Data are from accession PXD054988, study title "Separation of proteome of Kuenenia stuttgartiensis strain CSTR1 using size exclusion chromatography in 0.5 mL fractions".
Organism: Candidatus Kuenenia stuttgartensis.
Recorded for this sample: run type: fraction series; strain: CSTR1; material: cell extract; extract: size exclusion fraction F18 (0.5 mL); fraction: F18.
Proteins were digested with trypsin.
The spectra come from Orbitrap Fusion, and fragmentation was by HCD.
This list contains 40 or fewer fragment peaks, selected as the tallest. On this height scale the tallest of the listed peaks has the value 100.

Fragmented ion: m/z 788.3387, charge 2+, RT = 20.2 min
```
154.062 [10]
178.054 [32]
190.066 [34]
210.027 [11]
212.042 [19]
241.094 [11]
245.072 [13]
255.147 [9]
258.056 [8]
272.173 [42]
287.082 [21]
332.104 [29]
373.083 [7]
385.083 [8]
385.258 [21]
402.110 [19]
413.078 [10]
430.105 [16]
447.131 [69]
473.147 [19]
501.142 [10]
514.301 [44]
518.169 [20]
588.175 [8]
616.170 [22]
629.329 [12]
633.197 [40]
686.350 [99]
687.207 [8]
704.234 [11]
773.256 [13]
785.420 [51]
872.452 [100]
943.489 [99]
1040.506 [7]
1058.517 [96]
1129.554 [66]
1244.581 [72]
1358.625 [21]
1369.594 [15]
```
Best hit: (+57.02)-C(+57.02)NDADASVGDELPR, probability 90%
Calculated mass: 1574.6631 Da
Protein match: Hemerythrin HHE cation binding domain protein (KsCSTR_40340, Q1Q7N9)
Neutral mass: 1574.663 Da
Order not shown by the fragments: P13-R14
Fragment matches: 190.066 is a1+; 255.147 is y2-NH3+; 272.173 is y2+; 332.104 is b2+; 385.258 is y3+; 430.105 is b3-NH3+; 447.131 is b3+; 501.142 is b4-NH3+; 514.301 is y4+; 518.169 is b4+; 616.170 is b5-NH3+; 629.329 is y5+; 633.197 is b5+; 686.350 is y6+; 687.207 is b6-NH3+; 704.234 is b6+; 773.256 is b7-H2O+; 785.420 is y7+; 872.452 is y8+; 943.489 is y9+; 1040.506 is y10-H2O+; 1058.517 is y10+; 1129.554 is y11+; 1244.581 is y12+; 1358.625 is y13+